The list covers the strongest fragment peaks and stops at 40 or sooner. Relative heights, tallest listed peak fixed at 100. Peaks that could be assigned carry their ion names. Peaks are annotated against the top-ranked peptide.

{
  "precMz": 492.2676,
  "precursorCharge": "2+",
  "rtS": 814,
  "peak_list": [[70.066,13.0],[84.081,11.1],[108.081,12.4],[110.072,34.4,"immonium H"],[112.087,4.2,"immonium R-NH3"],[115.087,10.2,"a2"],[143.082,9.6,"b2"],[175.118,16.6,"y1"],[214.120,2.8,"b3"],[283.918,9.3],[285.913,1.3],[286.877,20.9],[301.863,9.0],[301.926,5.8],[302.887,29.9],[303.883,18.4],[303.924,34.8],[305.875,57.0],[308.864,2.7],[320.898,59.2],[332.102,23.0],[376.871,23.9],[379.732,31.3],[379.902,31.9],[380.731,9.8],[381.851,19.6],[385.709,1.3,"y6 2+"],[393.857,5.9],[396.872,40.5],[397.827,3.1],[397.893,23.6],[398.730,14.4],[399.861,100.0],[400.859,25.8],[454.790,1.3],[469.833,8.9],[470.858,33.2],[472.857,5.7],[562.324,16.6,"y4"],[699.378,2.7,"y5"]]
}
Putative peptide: AAAAHHLHR
Certainty: very likely, 90%
Alternative assignments: none in contention
Modified residues: none
Elemental formula: C42H66N18O10
Calculated monoisotopic mass: 982.5209 Da
Bonds covered: 5 of 8
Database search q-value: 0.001
Protein: UDP-glucuronate 4-epimerase 6 (GAE6, Q9LIS3)
Position in protein: 65-73
Protein's organism: Arabidopsis thaliana
Neutral mass: 982.521 Da
Stretches of unproven order: H6-H8

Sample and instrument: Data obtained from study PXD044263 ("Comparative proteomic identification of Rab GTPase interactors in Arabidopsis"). organism=Arabidopsis thaliana. Recorded for this sample: strain: Col-0; material: roots; treatment: naphthyl acetic acid; dose: 5 µM; time: 3 days after treatment (17 days growth); medium: 0.3x Murashige and Skoog, 1% sucrose, liquid; extract: anti-GFP co-immunoprecipitation of crosslinked microsomes. Proteins were digested with trypsin. Spectrometer: Q Exactive.